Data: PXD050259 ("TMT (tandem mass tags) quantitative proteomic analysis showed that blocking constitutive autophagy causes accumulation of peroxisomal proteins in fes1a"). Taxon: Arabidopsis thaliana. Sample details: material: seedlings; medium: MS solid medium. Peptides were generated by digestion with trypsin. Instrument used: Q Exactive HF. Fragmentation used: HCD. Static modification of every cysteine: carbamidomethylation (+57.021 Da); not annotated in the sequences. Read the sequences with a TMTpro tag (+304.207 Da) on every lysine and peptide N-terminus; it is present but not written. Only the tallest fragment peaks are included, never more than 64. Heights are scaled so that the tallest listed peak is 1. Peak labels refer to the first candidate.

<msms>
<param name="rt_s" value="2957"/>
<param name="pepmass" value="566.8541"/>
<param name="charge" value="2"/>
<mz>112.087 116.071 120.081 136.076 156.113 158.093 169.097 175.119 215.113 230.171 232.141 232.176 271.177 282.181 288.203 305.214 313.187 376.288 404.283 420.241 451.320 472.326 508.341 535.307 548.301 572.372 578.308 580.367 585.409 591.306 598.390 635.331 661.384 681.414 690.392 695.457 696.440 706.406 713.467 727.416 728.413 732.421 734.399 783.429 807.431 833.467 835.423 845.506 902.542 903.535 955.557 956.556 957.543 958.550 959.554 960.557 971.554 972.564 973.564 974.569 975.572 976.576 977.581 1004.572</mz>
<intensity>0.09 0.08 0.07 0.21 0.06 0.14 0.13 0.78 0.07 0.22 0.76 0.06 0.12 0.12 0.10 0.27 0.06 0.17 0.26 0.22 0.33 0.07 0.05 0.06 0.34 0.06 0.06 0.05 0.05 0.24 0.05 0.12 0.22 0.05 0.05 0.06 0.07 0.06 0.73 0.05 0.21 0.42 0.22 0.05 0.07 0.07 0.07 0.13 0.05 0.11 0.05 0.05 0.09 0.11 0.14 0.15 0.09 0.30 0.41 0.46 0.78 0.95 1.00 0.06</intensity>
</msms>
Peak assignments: y1 +R (175.119) | y2 +I (288.203) | y4 +AI (472.326) | y5 +I (585.409) | y6 +Q (713.467) | b1 +D (420.241) | b2 +Q (548.301) | b3 +I (661.384) | b4 +A (732.421) | b5 +I (845.506) | y1-NH3 (158.093) | y2-NH3 (271.177) | y6-NH3 (696.440) | int. QIA (313.187) | imm. R-NH3 (112.087) | intact tag (305.214)
Sequences that fit:
1) DQIAIIR 99%
Modified residues: only the fixed ones; Error: -0.0 ppm; Protein match: Serine protease SPPA, chloroplastic (SPPA, Q9C9C0); Protein positions: 374-380; Observed mass: 1131.694 Da; Order not fixed by the main ion series: none